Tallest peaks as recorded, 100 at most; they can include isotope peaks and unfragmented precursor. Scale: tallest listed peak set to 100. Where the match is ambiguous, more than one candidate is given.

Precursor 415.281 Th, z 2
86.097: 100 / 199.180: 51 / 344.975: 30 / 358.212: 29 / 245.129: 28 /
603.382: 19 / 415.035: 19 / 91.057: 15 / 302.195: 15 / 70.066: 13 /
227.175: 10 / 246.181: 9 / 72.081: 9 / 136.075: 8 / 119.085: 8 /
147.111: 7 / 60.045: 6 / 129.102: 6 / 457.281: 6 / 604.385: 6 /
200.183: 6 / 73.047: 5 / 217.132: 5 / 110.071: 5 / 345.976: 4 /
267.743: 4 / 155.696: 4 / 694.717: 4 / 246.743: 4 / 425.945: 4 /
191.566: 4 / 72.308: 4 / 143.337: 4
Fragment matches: y1 at 147.11, y2 at 246.18, y5 at 603.38, y5^2 at 302.20, b2 at 227.18, y1-H2O at 129.10, a2 at 199.18, int. PF-CO at 217.13, int. PF at 245.13, int. LPF at 358.21, int. PFIV at 457.28, imm. P at 70.07, imm. V at 72.08, imm. L/I at 86.10, a2 M+1 at 200.18, y5 M+1 at 604.39
Proposed peptide: ILPFIVK
Match probability: 80%
Other contenders: something else [20%]

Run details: The sample was taken from Bacillus atrophaeus ATCC 9372. Experimental condition: strain: ATCC 9372; material: spores; extract: SDS-PAGE single band, trypsin digest. Proteins were digested with trypsin. Instrument of acquisition: Q Exactive HF.